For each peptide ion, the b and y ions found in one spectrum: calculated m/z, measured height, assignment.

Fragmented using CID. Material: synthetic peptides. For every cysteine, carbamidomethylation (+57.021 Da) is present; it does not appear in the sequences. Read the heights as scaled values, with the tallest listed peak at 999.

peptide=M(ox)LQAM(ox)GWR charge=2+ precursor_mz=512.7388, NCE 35
175.1190 (114) "y1"
261.1267 (220) "b2"
283.1312 (4) "y4++"
318.6497 (20) "y5++"
361.1983 (85) "y2"
382.6790 (62) "y6++"
389.1853 (403) "b3"
418.2197 (413) "y3"
439.2211 (27) "y7++"
460.2224 (112) "b4"
565.2551 (256) "y4"
607.2578 (152) "b5"
636.2922 (892) "y5"
664.2793 (35) "b6"
764.3508 (999) "y6"
850.3586 (125) "b7"
877.4349 (62) "y7"

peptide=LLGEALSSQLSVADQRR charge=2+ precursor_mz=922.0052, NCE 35
284.1969 (10) "b3"
331.2201 (7) "y2"
413.2395 (23) "b4"
459.2786 (999) "y3"
472.7672 (10) "y8++"
484.2766 (68) "b5"
536.7965 (32) "y9++"
574.3056 (54) "y4"
580.3126 (54) "y10++"
597.3607 (60) "b6"
623.8286 (57) "y11++"
645.3427 (30) "y5"
680.3706 (97) "y12++"
684.3926 (63) "b7"
715.8892 (854) "y13++"
744.4111 (22) "y6"
771.4247 (151) "b8"
780.4105 (61) "y14++"
808.9212 (273) "y15++"
831.4431 (56) "y7"
865.4632 (121) "y16++"
899.4833 (192) "b9"
944.5272 (26) "y8"
1012.5673 (151) "b10"
1072.5858 (43) "y9"
1099.5994 (98) "b11"
1159.6178 (39) "y10"
1198.6677 (71) "b12"
1246.6498 (37) "y11"
1269.7048 (50) "b13"
1359.7339 (13) "y12"
1384.7318 (337) "b14"
1430.7710 (5) "y13"
1512.7904 (5) "b15"
1559.8136 (1) "y14"
1616.8351 (4) "y15"
1668.8915 (155) "b16"

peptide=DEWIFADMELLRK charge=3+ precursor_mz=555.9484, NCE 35
208.6526 (1) "y3++"
245.0768 (99) "b2"
265.1947 (1) "y4++"
303.2139 (2) "y2"
395.2362 (15) "y6++"
416.2980 (4) "y3"
431.1561 (67) "b3"
452.7497 (11) "y7++"
488.2682 (32) "y8++"
529.3820 (10) "y4"
544.2402 (64) "b4"
561.8024 (66) "y9++"
618.3445 (189) "y10++"
658.4246 (9) "y5"
691.3086 (4) "b5"
711.3841 (999) "y11++"
760.3661 (6) "b12++"
762.3457 (2) "b6"
775.9054 (1) "y12++"
789.4651 (8) "y6"
877.3727 (1) "b7"
904.4921 (8) "y7"
975.5292 (2) "y8"
1008.4131 (1) "b8"
1122.5975 (1) "y9"
1137.4557 (1) "b9"
1250.5398 (1) "b10"
1363.6239 (1) "b11"

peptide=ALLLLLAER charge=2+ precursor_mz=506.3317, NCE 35
175.1190 (73) "y1"
185.1284 (145) "b2"
298.2125 (275) "b3"
301.1870 (9) "y5++"
304.1616 (362) "y2"
375.1987 (721) "y3"
411.2966 (415) "b4"
414.2711 (222) "y7++"
488.2827 (999) "y4"
524.3807 (558) "b5"
601.3668 (636) "y5"
637.4647 (668) "b6"
708.5018 (370) "b7"
714.4509 (400) "y6"
827.5349 (436) "y7"
837.5444 (127) "b8"
940.6190 (1) "y8"

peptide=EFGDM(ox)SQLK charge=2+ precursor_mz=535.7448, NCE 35
147.1128 (2) "y1"
238.1474 (1) "y4++"
260.1969 (782) "y2"
277.1183 (105) "b2"
311.6651 (3) "y5++"
334.1397 (11) "b3"
369.1786 (152) "y6++"
388.2554 (1) "y3"
397.6893 (882) "y7++"
449.1667 (9) "b4"
471.2235 (88) "y8++"
596.2021 (9) "b5"
622.3229 (8) "y5"
737.3498 (179) "y6"
794.3713 (999) "y7"
811.2927 (99) "b7"
924.3768 (67) "b8"
941.4397 (5) "y8"

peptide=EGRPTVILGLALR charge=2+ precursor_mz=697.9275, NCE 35
288.2030 (8) "y2"
343.1725 (171) "b3"
359.2401 (21) "y3"
377.2163 (3) "b7++"
378.2605 (2) "y7++"
440.2252 (9) "b4"
462.2691 (35) "b9++"
472.3242 (20) "y4"
478.3186 (7) "y9++"
518.8111 (19) "b10++"
526.8450 (22) "y10++"
529.3456 (93) "y5"
541.2729 (16) "b5"
554.3297 (25) "b11++"
604.8955 (51) "y11++"
610.8717 (16) "b12++"
633.4062 (999) "y12++"
640.3413 (28) "b6"
642.4297 (126) "y6"
753.4254 (37) "b7"
755.5138 (137) "y7"
854.5822 (64) "y8"
866.5094 (49) "b8"
923.5309 (68) "b9"
955.6299 (21) "y9"
1036.6150 (54) "b10"
1052.6826 (642) "y10"
1107.6521 (92) "b11"
1208.7838 (1) "y11"
1220.7361 (94) "b12"
1265.8052 (5) "y12"

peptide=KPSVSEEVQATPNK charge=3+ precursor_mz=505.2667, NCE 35
147.1128 (13) "y1"
157.0972 (3) "b3++"
179.6079 (3) "y3++"
226.1550 (22) "b2"
230.1317 (15) "y4++"
250.1474 (2) "b5++"
261.1557 (18) "y2"
265.6503 (23) "y5++"
313.1870 (9) "b3"
314.6687 (8) "b6++"
329.6796 (265) "y6++"
358.2085 (356) "y3"
379.1900 (379) "b7++"
379.2138 (379) "y7++"
412.2554 (69) "b4"
428.7242 (410) "b8++"
443.7351 (30) "y8++"
459.2562 (580) "y4"
492.7535 (887) "b9++"
499.2875 (317) "b5"
508.2564 (1) "y9++"
528.2720 (237) "b10++"
530.2933 (812) "y5"
578.7958 (212) "b11++"
601.3066 (3) "y11++"
627.3223 (999) "b12++"
628.3301 (140) "b6"
644.8226 (10) "y12++"
658.3519 (889) "y6"
684.3437 (149) "b13++"
693.3490 (20) "y13++"
757.3727 (643) "b7"
757.4203 (643) "y7"
856.4411 (422) "b8"
886.4629 (7) "y8"
984.4996 (15) "b9"
1055.5367 (3) "b10"
1156.5845 (7) "b11"

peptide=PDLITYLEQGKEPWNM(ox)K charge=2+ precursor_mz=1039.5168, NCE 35
294.1482 (10) "y2"
326.1711 (93) "b3"
408.1911 (71) "y3"
439.2551 (93) "b4"
503.2448 (3) "y8++"
540.3028 (80) "b5"
567.2740 (9) "y9++"
594.2704 (22) "y4"
631.7953 (11) "y10++"
688.3373 (10) "y11++"
691.3232 (879) "y5"
694.3588 (6) "b12++"
703.3661 (154) "b6"
816.4502 (149) "b7"
820.3658 (359) "y6"
820.3929 (359) "y13++"
835.9249 (19) "b14++"
892.9464 (107) "b15++"
933.4769 (462) "y15++"
945.4928 (190) "b8"
948.4608 (93) "y7"
990.9904 (82) "y16++"
1005.4822 (333) "y8"
1073.5514 (143) "b9"
1130.5729 (89) "b10"
1133.5408 (147) "y9"
1258.6677 (282) "b11"
1262.5834 (263) "y10"
1375.6675 (241) "y11"
1387.7103 (999) "b12"
1484.7632 (14) "b13"
1538.7308 (117) "y12"
1639.7784 (140) "y13"
1670.8424 (91) "b14"
1752.8625 (8) "y14"
1784.8854 (62) "b15"
1931.9208 (3) "b16"

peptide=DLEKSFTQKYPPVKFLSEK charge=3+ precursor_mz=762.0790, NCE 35
229.1183 (30) "b2"
276.1554 (17) "y2"
312.1736 (7) "y5++"
358.1609 (50) "b3"
363.1874 (26) "y3"
376.2211 (18) "y6++"
411.2056 (7) "b7++"
474.2816 (78) "y8++"
476.2715 (26) "y4"
486.2558 (34) "b4"
522.8080 (770) "y9++"
539.2824 (34) "b9++"
573.2878 (50) "b5"
604.3397 (133) "y10++"
620.8140 (317) "b10++"
623.3399 (119) "y5"
668.3872 (71) "y11++"
669.3405 (152) "b11++"
717.8668 (106) "b12++"
720.3563 (79) "b6"
732.4165 (76) "y12++"
751.4349 (85) "y6"
767.4010 (20) "b13++"
782.9403 (70) "y13++"
821.4039 (43) "b7"
831.4485 (51) "b14++"
850.5033 (64) "y7"
856.4745 (153) "y14++"
899.9905 (490) "y15++"
947.5560 (345) "y8"
949.4625 (117) "b8"
961.5247 (89) "b16++"
964.0380 (175) "y16++"
1005.0408 (49) "b17++"
1028.5593 (99) "y17++"
1044.6088 (999) "y9"
1069.5620 (185) "b18++"
1077.5575 (183) "b9"
1207.6721 (119) "y10"
1240.6208 (196) "b10"
1335.7671 (11) "y11"
1337.6736 (2) "b11"
1463.8257 (4) "y12"
1533.7948 (1) "b13"
1564.8734 (1) "y13"

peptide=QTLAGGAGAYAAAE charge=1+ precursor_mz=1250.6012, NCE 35
361.1718 (4) "y4"
471.2562 (8) "b5"
524.2351 (56) "y5"
528.2776 (16) "b6"
595.2722 (14) "y6"
599.3148 (46) "b7"
652.2937 (61) "y7"
656.3362 (29) "b8"
723.3308 (69) "y8"
727.3734 (138) "b9"
780.3522 (121) "y9"
837.3737 (303) "y10"
890.4366 (242) "b10"
908.4108 (171) "y11"
961.4738 (355) "b11"
1021.4949 (166) "y12"
1032.5109 (546) "b12"
1103.5480 (999) "b13"
1122.5426 (10) "y13"